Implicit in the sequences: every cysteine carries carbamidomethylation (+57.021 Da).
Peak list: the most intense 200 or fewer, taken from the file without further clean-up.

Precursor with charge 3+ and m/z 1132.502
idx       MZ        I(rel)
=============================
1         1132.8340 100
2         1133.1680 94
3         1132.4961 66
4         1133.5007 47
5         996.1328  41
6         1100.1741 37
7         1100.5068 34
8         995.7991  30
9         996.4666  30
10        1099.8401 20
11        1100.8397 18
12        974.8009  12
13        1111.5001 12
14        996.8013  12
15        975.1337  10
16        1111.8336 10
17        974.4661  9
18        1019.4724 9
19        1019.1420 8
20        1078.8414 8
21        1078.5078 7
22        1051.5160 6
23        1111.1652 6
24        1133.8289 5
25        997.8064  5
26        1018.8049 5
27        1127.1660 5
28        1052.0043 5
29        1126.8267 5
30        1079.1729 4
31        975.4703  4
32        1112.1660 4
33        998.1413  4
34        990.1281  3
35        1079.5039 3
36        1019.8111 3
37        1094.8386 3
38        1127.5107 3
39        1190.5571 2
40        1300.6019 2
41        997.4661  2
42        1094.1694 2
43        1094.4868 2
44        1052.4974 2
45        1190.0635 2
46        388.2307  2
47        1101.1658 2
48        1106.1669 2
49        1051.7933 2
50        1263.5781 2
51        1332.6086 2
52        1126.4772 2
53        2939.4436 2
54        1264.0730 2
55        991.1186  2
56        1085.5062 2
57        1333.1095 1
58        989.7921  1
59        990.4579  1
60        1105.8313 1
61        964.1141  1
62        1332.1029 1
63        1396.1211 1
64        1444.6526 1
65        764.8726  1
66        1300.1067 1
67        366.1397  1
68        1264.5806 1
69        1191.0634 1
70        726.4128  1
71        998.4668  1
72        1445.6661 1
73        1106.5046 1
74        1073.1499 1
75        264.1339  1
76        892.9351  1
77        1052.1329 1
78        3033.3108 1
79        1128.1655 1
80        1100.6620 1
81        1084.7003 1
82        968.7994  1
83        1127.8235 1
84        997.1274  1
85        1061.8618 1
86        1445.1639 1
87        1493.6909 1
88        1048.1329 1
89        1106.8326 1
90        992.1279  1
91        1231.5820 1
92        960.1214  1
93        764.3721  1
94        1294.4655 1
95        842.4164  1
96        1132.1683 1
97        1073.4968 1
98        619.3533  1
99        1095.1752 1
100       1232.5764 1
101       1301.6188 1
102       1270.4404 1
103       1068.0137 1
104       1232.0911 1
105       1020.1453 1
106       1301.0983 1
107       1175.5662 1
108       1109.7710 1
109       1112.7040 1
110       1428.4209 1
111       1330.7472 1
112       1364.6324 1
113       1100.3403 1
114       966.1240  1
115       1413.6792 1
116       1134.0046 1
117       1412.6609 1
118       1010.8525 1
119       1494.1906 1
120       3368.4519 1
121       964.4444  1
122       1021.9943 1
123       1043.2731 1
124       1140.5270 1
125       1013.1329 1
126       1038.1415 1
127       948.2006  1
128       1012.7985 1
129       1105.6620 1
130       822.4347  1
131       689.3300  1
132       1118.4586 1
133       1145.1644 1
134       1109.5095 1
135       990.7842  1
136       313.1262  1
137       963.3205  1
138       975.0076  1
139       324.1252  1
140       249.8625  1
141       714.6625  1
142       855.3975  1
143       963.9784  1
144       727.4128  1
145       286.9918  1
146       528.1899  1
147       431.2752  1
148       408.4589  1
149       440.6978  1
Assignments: 619.3533 (y5+) | 388.2307 (y6++) | 764.3721 (y14++) | 842.4164 (y16++) | 892.9351 (y17++) | 974.4661 (y18++) | 1051.5160 (y20++) | 1190.0635 (y22++) | 1263.5781 (y23++) | 1332.1029 (y24++) | 1396.1211 (y25++) | 1444.6526 (y26++) | 995.7991 (y27+++) | 1294.4655 (b10+) | 1231.5820 (y23-CH4SO++) | 1300.1067 (y24-CH4SO++) | 1412.6609 (y26-CH4SO++) | 313.1262 (b3-H3PO4+) | 1099.8401 (p-H3PO4+++) | 1111.1652 (p-CH4SO+++) | 1126.4772 (p-H2O+++) | 1126.8267 (p-NH3+++) | 1132.4961 (p+++) | 764.8726 (y14++ isotope) | 996.1328 (y27+++ isotope) | 996.4666 (y27+++ 2nd isotope) | 996.8013 (y27+++ 3rd isotope) | 1100.1741 (p-H3PO4+++ isotope) | 1100.5068 (p-H3PO4+++ 2nd isotope) | 1100.8397 (p-H3PO4+++ 3rd isotope) | 1111.5001 (p-CH4SO+++ isotope) | 1111.8336 (p-CH4SO+++ 2nd isotope) | 1112.1660 (p-CH4SO+++ 3rd isotope) | 1127.1660 (p-NH3+++ isotope) | 1132.8340 (p+++ isotope) | 1133.1680 (p+++ 2nd isotope) | 1133.5007 (p+++ 3rd isotope) | 1190.5571 (y22++ isotope) | 1191.0634 (y22++ 2nd isotope) | 1232.0911 (y23-CH4SO++ isotope) | 1264.0730 (y23++ isotope) | 1264.5806 (y23++ 2nd isotope) | 1300.6019 (y24-CH4SO++ isotope) | 1301.0983 (y24-CH4SO++ 2nd isotope) | 1332.6086 (y24++ isotope) | 1333.1095 (y24++ 2nd isotope) | 1445.1639 (y26++ isotope) | 1445.6661 (y26++ 2nd isotope)
Assignment: WGS(ph)PPQHM(ox)NYPGYTGVSSSSSSTERPFTVR (90%)
Molecular formula: C144H212N41O51PS | Explained intensity: 77% | Cleavages seen: 13 of 29 | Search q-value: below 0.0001 | Order taken from the database: W1-S3, N9-Y10, P11-G12, G15-V16, S17-E24, P26-R30

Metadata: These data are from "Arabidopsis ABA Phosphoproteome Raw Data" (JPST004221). Derived from Arabidopsis thaliana. Conditions of this sample: strain: Col-0; genotype: wild type; material: shoot; treatment: abscisic acid (ABA); dose: 50 µM; time: 90 min; extract: phosphopeptide enrichment (HAMMOC). Protease used: trypsin. Instrument: Q Exactive (fragmentation by HCD).